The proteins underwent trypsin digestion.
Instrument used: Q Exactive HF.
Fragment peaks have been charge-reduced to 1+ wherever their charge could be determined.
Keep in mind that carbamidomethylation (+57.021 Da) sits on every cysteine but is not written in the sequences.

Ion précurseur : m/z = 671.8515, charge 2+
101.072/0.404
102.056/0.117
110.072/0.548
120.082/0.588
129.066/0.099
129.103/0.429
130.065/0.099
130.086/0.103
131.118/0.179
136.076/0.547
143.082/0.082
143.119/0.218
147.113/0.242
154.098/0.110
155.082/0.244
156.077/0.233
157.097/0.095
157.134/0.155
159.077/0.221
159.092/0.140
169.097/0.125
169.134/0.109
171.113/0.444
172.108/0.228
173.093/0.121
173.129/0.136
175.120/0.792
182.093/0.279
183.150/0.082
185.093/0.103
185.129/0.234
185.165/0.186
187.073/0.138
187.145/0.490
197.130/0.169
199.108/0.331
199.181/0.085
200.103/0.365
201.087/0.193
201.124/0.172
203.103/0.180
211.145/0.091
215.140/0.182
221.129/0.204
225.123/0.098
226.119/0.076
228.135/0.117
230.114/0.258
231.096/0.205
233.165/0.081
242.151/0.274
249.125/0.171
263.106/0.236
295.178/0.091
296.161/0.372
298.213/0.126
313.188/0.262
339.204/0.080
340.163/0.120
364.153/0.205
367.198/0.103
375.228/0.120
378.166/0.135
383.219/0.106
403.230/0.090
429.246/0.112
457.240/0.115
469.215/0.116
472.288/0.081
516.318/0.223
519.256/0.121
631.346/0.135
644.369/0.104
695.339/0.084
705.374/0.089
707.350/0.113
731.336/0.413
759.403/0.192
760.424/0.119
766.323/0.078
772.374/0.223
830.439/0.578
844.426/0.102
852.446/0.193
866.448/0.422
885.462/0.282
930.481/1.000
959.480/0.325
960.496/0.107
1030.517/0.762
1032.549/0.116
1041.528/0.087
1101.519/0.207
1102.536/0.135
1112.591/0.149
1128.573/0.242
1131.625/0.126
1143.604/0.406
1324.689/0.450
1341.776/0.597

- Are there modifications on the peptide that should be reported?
  No, there is none to report.

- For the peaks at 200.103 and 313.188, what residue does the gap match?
  The spacing of 113.085 matches leucine or isoleucine (L/I), whose residue mass is 113.084.

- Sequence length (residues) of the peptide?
  Length: 12 residues.

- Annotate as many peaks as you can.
  175.120 y1 +R | 403.230 y3 +LD | 516.318 y4 +L | 631.346 y5 +D | 759.403 y6 +Q | 830.439 y7 +A | 959.480 y8 +E | 1030.517 y9 +A | 1143.604 y10 +L | 200.103 b2 +QA | 313.188 b3 +L | 182.093 b2-H2O | 295.178 b3-H2O | 296.161 b3-NH3 | 367.198 b4-NH3 | 695.339 b7-NH3 | 101.072 a1 | 172.108 a2 | 102.056 imm. E

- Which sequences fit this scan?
  QALAEAQDLLDR
Match confidence: 0.99

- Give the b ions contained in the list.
  b2 and b3.